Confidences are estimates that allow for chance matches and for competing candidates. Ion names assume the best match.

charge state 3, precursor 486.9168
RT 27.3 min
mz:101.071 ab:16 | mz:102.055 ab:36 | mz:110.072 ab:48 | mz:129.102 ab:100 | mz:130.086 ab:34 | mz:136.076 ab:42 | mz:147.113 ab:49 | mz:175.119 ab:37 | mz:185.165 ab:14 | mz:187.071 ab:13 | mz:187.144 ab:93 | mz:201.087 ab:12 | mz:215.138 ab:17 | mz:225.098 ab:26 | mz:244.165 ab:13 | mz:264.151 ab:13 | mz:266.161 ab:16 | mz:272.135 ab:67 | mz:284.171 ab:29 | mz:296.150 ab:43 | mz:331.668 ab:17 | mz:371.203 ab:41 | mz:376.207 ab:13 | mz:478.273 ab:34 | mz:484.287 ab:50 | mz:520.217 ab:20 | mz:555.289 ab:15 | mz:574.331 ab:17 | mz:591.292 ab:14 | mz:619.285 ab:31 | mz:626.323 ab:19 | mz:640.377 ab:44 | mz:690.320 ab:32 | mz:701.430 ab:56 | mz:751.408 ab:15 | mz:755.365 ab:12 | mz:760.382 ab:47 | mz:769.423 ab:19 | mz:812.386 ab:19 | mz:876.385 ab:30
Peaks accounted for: 102.055 E immonium | 110.072 H immonium | 129.102 y1-H2O | 130.086 y1-NH3 | 147.113 y1 | 266.161 y2-H2O | 284.171 y2 | 371.203 y3 | 376.207 y7-H2O++ | 484.287 y4 | 520.217 b4 | 555.289 b5-CH4SO | 591.292 a5 | 619.285 b5 | 626.323 b6-CH4SO | 640.377 y6 | 690.320 b6 | 751.408 y7-H2O | 755.365 b7-CH4SO | 769.423 y7 | 812.386 b8-CH4SO | 876.385 b8
Rank 1: SM(ox)REVAEGVISHK
Estimated probability: 99%
Formula: C60H103N19O21S | Calculated monoisotopic mass: 1457.7297 Da | Intensity explained: 54% | Bonds covered: 9 of 12 | Neutral mass: 1457.729 Da | Order not shown by the fragments: S1-E4

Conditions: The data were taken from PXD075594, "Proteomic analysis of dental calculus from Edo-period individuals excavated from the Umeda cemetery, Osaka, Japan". Sample conditions: organism: Homo sapiens; material: dental calculus (archaeological). Proteolytic enzyme: trypsin. Instrument: Q Exactive Plus, HCD.